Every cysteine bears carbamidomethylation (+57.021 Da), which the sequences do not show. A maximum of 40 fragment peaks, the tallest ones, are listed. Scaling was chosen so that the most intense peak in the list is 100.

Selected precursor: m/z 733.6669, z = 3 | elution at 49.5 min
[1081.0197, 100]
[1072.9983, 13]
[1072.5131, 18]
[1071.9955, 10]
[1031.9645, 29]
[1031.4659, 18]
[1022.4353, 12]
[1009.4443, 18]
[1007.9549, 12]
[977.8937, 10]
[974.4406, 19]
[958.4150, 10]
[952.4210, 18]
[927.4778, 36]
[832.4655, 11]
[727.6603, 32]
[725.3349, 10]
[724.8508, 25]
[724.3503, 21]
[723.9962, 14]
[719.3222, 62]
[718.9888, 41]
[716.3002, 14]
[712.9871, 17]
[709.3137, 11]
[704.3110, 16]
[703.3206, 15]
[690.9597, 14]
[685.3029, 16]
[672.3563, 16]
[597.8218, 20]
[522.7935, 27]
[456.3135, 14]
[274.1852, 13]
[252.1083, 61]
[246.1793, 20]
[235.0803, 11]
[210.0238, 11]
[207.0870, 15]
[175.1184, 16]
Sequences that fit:
1. HNSYTCEATHKTSTSPIVK with a potassium ion in place of a proton (+37.956 Da); the site is not settled: low
Peak assignments: 235.0803 (b2-NH3+), 246.1793 (y2+), 252.1083 (b2+), 456.3135 (y4+), 727.6603 (precursor-H2O+++), 832.4655 (y8+), 974.4406 (y17++), 1031.4659 (y18++), 1031.9645 (y18++ isotope)

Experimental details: The study's record names Homo sapiens and Mus musculus. The digesting enzyme was trypsin. The data come from Q Exactive.